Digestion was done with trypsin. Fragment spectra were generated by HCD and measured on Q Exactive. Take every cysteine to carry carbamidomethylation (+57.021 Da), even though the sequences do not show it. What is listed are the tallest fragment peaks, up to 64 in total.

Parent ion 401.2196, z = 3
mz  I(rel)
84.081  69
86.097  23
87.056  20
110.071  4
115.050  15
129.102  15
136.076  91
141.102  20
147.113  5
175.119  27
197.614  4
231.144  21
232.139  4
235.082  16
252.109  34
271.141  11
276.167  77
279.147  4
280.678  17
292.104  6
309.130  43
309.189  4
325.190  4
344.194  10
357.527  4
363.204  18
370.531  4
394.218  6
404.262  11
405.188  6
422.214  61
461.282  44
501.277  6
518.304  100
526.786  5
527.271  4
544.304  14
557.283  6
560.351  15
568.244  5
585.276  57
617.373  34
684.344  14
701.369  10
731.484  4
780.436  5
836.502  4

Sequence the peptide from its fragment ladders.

In neutral form, the 3+ precursor at m/z 401.2196 has a mass of 1200.637 Da.

Reading the y ions from the C-terminus, with water plus a proton (19.018) as the start:
y1 175.119: +156.101 = R
y2 276.167: +101.048 = T
y 518.304: +242.137 = maybe E + L/I, or K + N; order not shown
y 617.373: +99.069 = V
y 780.436: +163.063 = Y
End of the y ladder to MH+: 421.21 = a gap that this step does not resolve

b ladder, starting at 1.007 for a proton, read from the N-terminus:
b2 252.109: +251.102 = maybe H + N; order not shown
b3 309.130: +57.021 = G
b4 422.214: +113.084 = L/I
b5 585.276: +163.062 = Y
b6 684.344: +99.068 = V
Delta (MH+ - H2O - last b): 499.29 = a gap that this step does not resolve

Combined: [251.102]GLYV[242.137]TR. These steps give only the mass of each gap. L stands for leucine or isoleucine, which have the same mass.

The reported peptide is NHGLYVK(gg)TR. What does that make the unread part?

- NH: calculated 251.102, observed 251.102
- K(gg): calculated 242.138, observed 242.137
The peptide's calculated mass is 1200.636 Da.

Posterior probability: 0.99
Explained peaks:
86.097  imm. L/I
87.056  a1+
110.071  imm. H
136.076  imm. Y
175.119  y1+
235.082  b2-NH3+
252.109  b2+
276.167  y2+
292.104  b3-NH3+
309.130  b3+
309.189  y4++
344.194  int. K(gg)T
363.204  y8+++
394.218  a4+
405.188  b4-NH3+
422.214  b4+
501.277  y3-NH3+
518.304  y3+
544.304  y8++
557.283  a5+
585.276  b5+
617.373  y4+
684.344  b6+
780.436  y5+